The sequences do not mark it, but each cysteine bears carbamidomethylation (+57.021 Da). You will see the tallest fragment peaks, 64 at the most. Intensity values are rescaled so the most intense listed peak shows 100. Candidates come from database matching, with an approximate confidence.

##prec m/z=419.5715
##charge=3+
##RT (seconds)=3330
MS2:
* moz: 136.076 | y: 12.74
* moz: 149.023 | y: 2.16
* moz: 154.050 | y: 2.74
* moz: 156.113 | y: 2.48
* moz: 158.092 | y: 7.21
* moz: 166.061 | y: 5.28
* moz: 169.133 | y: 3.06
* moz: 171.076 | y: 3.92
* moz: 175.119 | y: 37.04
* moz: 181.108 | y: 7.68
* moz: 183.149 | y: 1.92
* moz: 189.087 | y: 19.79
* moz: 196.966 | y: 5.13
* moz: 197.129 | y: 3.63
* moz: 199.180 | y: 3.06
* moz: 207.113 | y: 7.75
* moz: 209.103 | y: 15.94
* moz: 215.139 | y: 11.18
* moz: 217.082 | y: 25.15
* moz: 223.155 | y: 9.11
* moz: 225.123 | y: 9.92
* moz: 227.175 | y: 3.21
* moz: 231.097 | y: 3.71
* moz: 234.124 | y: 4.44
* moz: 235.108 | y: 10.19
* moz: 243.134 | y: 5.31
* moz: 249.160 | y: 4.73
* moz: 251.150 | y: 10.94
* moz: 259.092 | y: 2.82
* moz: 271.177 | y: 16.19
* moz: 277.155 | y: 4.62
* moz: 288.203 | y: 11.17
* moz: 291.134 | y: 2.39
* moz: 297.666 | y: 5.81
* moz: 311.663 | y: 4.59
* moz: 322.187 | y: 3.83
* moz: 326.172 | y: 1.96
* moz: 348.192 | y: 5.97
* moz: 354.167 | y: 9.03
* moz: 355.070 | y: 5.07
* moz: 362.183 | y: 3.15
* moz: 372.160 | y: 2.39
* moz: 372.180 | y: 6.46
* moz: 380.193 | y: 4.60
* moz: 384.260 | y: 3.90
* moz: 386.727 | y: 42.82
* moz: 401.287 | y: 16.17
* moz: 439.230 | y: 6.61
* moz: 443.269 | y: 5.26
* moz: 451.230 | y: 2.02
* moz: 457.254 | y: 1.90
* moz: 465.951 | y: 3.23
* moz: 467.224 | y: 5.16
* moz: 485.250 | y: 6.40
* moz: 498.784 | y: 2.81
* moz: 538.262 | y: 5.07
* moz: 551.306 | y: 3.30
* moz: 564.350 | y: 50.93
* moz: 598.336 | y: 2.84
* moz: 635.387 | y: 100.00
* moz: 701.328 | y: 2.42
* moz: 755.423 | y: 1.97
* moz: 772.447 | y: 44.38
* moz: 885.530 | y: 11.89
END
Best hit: [Acetyl]-LSELHAYILR
Match probability: 0.99
Modifications: acetylation on the N-terminus; Molecular formula: C58H93N15O16; Monoisotopic mass: 1255.6925 Da; Precursor error: +0.2 ppm; Intensity explained: 88%; Cleavages seen: 9 of 9; From protein: Hemoglobin subunit zeta (HBZ, P02008); Protein positions: 84-93; Residues the ladder does not order: none
Annotated peaks:
136.076  immonium Y
158.092  y1-NH3
175.119  y1
181.108  internal-HA-CO
189.087  internal-SE-CO
199.180  internal-IL-CO
207.113  internal-AY-CO
209.103  internal-HA
215.139  a2
217.082  internal-SE
223.155  internal-LH-CO
225.123  b2-H2O
227.175  internal-IL
235.108  internal-AY
243.134  b2
249.160  internal-YI-CO
251.150  internal-LH
271.177  y2-NH3
277.155  internal-YI
288.203  y2
311.663  b5^2+
322.187  internal-LHA
348.192  internal-AYI
354.167  b3-H2O
362.183  internal-ELH-H2O
372.180  b3
380.193  internal-ELH
384.260  y3-NH3
386.727  y6^2+
401.287  y3
443.269  y7^2+
451.230  internal-ELHA
467.224  internal-SELH
485.250  b8^2+
498.784  y8-H2O^2+
551.306  y9^2+
564.350  y4
635.387  y5
755.423  y6-NH3
772.447  y6
885.530  y7

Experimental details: The biological source of the sample is Homo sapiens. The sample: clinical group: histologically normal; time: fetal; material: heart; extract: SDS-PAGE gel protein fractionation; method: gel fractionation, LTQ Orbitrap Velos; fraction: 24. Enzymatic digestion was performed using trypsin. Ions fragmented via HCD.